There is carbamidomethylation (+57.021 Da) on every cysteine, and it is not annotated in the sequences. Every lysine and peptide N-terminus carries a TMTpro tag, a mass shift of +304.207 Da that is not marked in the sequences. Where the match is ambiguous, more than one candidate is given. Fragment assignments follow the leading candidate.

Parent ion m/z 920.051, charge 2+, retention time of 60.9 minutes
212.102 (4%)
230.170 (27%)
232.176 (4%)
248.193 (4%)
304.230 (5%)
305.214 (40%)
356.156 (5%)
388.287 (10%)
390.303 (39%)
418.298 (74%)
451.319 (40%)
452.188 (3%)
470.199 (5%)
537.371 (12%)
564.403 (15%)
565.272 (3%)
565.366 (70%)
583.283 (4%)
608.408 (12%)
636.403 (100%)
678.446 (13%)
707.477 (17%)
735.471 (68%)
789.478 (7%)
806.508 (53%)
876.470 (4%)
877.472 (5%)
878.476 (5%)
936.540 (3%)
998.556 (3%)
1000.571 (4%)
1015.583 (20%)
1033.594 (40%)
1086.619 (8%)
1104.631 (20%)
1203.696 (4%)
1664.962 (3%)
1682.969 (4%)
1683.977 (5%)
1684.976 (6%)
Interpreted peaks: no ion series assigned
Best candidate: no reliable match
Observed mass: 1838.087 Da

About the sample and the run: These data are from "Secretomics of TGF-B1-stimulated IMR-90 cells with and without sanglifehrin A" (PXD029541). Sample species: Homo sapiens. The sample: strain: IMR-90; material: lung fibroblast culture supernatant (secretome); method: TMT multiplexed, Orbitrap Fusion Lumos; extract: tryptic peptides. The proteins were cleaved with trypsin.